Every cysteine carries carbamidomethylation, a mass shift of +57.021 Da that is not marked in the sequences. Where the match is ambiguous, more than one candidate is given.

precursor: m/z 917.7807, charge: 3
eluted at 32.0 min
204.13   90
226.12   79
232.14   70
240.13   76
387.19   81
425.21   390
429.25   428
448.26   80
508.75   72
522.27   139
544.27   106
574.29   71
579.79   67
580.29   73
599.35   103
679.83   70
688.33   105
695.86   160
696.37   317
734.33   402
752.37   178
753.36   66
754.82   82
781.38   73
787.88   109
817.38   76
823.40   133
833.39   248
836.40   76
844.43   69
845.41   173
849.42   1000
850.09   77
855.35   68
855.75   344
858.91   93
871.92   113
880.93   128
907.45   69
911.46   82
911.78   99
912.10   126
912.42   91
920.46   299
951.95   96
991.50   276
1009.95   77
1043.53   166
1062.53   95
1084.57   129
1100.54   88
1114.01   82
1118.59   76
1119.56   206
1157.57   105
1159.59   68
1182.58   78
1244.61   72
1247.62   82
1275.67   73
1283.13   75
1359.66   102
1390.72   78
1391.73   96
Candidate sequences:
1. SVPQIHVEEVGAEEGAGAAAPPDDHLR | 99%
Modifications: none | Calculated mass: 2750.3260 Da | Precursor error: -2.1 ppm | Order not fixed by the main ion series: S1-V2, Q4-I5, H6-V10, G11-A12, P22-R27
Identified fragments: 849.42 (y_7) | 425.21 (y_7²⁺) | 855.75 (y_25³⁺) | 920.46 (y_8) | 991.50 (y_9) | 1119.56 (y_11) | 752.37 (y_6) | 845.41 (b_17²⁺) | 522.27 (y_4-H2O) | 823.40 (y_24³⁺) | 880.93 (b_18²⁺) | 912.10 (precursor-NH3³⁺) | 871.92 (b_18-H2O²⁺) | 1157.57 (b_11-H2O) | 688.33 (b_13²⁺) | 911.78 (precursor-H2O³⁺) | 951.95 (b_20²⁺) | 1062.53 (y_10) | 1247.62 (y_13) | 1114.01 (y_22²⁺) | 226.12 (int(PQ)) | 1118.59 (b_10) | 817.38 (y_17²⁺) | 836.40 (b_17-H2O²⁺) | 240.13 (int(AAP)) | 1283.13 (y_25²⁺) | 580.29 (b_11-NH3²⁺ isotope) | 781.38 (b_15²⁺) | 679.83 (b_13-NH3²⁺) | 907.45 (b_19-H2O²⁺) | 579.79 (b_11-NH3²⁺) | 753.36 (y_15²⁺)
Another precursor seems to contribute: SGGPQANLHDACQGDSGGPLVCLNDGR, 3+, precursor 918.08. Ions: 232.14 (y_2) | 574.29 (y_5) | 734.33 (y_6) | 833.39 (y_7) | 1043.53 (y_9) | 1244.61 (y_12)

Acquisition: Sample details: run type: standard. Method used for fragmentation: HCD. Material: synthetic peptides.